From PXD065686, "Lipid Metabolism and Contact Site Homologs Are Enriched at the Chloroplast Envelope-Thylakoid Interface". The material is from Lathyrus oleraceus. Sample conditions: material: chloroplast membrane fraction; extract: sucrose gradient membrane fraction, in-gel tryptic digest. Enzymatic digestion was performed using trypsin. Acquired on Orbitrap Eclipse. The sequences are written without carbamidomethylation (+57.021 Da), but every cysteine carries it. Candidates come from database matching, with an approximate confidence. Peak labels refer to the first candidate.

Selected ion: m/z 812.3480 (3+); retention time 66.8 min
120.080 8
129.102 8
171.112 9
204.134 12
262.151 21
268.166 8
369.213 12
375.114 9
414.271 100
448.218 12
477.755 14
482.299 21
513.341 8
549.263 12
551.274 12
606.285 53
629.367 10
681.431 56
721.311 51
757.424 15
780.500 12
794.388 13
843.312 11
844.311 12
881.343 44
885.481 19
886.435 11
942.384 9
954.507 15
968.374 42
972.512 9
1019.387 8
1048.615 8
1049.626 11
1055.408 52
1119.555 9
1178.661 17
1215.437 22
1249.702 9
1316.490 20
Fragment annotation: 120.080 (Imm-F), 171.112 (a2), 262.151 (y2), 268.166 (int. PLG), 369.213 (b4), 448.218 (y4), 482.299 (b5), 549.263 (y5), 606.285 (y6), 629.367 (b6), 721.311 (y7), 757.424 (b7), 881.343 (y8), 885.481 (b8), 954.507 (b9-H2O), 968.374 (y9), 972.512 (b9), 1055.408 (y10), 1119.555 (b10), 1215.437 (y11), 1316.490 (y12)
Leading candidate: TPLGIFQQSM(+15.99)TCSSCN(+0.98)GTGESR
Reliability: 99%
Lower-ranked matches: nothing close
PTMs: oxidation on M10 and deamidation on N16
Elemental formula: C96H155N29O39S3
Calculated mass: 2434.0199 Da
Share of listed intensity explained: 58%
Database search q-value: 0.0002
Organism: Pisum sativum
Precursor neutral mass: 2434.022 Da
Stretches of unproven order: T1-G4, G19-E20, S21-R22